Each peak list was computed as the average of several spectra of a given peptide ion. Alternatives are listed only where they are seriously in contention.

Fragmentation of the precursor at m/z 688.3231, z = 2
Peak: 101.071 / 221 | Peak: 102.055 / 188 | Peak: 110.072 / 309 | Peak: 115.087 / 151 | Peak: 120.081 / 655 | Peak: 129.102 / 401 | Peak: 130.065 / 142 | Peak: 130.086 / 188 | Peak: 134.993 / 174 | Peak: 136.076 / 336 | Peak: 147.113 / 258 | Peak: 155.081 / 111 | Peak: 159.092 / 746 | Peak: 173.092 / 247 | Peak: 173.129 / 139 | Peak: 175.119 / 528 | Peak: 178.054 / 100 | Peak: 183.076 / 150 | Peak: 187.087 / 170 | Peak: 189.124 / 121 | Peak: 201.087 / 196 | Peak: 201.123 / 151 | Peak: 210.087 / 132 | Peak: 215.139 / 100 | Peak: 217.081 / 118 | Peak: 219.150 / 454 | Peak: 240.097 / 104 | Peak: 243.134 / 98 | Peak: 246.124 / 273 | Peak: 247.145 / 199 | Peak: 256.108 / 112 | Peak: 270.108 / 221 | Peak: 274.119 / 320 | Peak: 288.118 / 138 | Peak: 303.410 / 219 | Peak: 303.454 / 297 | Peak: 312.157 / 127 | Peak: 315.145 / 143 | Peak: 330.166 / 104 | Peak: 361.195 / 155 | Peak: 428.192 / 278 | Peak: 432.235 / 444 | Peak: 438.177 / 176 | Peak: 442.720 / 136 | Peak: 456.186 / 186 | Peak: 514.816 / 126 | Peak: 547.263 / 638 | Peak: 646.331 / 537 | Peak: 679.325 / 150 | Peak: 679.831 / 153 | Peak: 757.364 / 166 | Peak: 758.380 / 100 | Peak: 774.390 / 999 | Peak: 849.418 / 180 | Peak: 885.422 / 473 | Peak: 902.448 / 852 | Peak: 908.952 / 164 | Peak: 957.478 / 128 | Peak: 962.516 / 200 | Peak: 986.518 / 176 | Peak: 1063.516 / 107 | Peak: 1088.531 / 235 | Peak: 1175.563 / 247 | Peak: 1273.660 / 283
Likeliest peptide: EASWQQVDAWR (confidence 99%)
Modifications: none | Calculated monoisotopic mass: 1374.6317 Da | Backbone bonds with an ion: 9 of 10 | Order not shown by the fragments: E1-A2
Annotated peaks: 175.119 y1 | 361.195 y2 | 432.235 y3 | 547.263 y4 | 646.331 y5 | 774.390 y6 | 902.448 y7 | 1088.531 y8 | 1175.563 y9 | 201.087 b2 | 288.118 b3 | 757.364 y6-NH3 | 885.422 y7-NH3 | 442.720 y7-H2O(2+) | 183.076 b2-H2O | 270.108 b3-H2O | 456.186 b4-H2O | 102.055 a1 | 173.092 a2 | 246.124 SW-CO internal | 256.108 SW-H2O internal | 274.119 SW internal | 315.145 WQ internal | 101.071 immonium Q | 159.092 immonium W | 758.380 y6-NH3+i

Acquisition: Sample origin: Escherichia coli. Ion dissociation was performed by HCD.